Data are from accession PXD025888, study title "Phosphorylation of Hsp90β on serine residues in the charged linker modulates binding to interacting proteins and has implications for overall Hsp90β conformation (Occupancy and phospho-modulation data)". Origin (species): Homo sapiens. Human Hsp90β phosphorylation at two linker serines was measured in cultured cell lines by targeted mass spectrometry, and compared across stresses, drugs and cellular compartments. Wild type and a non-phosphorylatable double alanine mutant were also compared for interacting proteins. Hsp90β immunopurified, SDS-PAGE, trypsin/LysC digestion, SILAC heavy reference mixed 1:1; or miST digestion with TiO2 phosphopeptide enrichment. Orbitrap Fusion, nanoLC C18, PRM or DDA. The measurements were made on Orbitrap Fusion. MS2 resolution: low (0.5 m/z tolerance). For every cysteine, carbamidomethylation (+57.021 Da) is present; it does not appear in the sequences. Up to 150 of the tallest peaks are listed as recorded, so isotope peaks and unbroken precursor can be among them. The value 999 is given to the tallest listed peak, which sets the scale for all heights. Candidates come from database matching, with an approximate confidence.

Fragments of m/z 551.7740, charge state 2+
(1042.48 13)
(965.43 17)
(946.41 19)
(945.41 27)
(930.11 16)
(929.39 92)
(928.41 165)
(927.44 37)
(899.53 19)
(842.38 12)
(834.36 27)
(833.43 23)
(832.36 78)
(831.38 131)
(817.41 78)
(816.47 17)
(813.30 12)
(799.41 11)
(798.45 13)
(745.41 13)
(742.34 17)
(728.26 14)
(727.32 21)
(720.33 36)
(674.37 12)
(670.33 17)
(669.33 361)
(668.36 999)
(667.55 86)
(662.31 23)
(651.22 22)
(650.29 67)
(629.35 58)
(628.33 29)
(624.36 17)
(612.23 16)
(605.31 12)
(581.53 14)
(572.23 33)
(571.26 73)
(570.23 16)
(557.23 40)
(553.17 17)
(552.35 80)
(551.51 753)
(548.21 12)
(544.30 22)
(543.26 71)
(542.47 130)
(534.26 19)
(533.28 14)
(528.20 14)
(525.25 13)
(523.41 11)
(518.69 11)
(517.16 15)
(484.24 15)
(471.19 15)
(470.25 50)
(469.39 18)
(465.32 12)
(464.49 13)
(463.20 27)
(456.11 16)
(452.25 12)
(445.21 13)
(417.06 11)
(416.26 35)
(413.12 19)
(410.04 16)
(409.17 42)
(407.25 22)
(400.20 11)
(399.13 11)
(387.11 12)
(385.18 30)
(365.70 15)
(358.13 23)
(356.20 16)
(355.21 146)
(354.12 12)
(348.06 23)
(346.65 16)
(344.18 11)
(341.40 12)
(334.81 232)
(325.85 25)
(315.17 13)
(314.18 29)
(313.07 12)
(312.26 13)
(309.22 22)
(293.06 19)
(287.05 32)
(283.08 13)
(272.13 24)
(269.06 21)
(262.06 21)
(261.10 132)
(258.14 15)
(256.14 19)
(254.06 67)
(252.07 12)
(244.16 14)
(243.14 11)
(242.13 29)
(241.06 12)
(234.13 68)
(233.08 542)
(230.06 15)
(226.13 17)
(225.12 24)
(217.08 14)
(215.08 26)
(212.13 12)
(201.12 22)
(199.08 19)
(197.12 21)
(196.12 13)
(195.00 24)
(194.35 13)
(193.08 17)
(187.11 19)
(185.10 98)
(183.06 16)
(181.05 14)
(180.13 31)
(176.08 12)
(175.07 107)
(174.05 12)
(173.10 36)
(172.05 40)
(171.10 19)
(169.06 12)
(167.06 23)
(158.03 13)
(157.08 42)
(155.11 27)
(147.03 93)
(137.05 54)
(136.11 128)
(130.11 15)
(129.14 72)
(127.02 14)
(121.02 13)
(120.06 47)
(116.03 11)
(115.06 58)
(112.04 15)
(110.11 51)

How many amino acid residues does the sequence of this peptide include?
It contains 10 residues.

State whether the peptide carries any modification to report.
Yes, it is modified: a heavy SILAC label on R10.

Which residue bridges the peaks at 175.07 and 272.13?
A gap of 97.06 fits proline (P), residue mass 97.05.

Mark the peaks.
y1+ +R[Label:13C(6)15N(4)] at 185.10 | y3+ +VA at 355.21 | y4+ +D at 470.25 | y5+ +T at 571.26 | y6+ +P at 668.36 | y6++ at 334.81 | y7+ +Y at 831.38 | y8+ +P at 928.41 | b2+ +SS at 175.07 | b3+ +P at 272.13 | y1-H2O+ at 167.06 | y6-H2O+ at 650.29 | b2-H2O+ at 157.08 | b3-H2O+ at 254.06 | a2+ at 147.03 | a7+ at 720.33 | p-H2O++ at 542.47 | Imm-Y at 136.11 | y3+ isotope at 356.20 | y4+ isotope at 471.19 | y5+ isotope at 572.23 | y6+ isotope at 669.33 | y7+ isotope at 832.36 | y8+ isotope at 929.39

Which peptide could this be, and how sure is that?
- SSPYPTDVAR[Label:13C(6)15N(4)]	near certain

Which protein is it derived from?
2-oxoglutarate dehydrogenase-like, mitochondrial (OGDHL, Q9ULD0), residues 444 to 453; it is shared, with other genes numbering 1.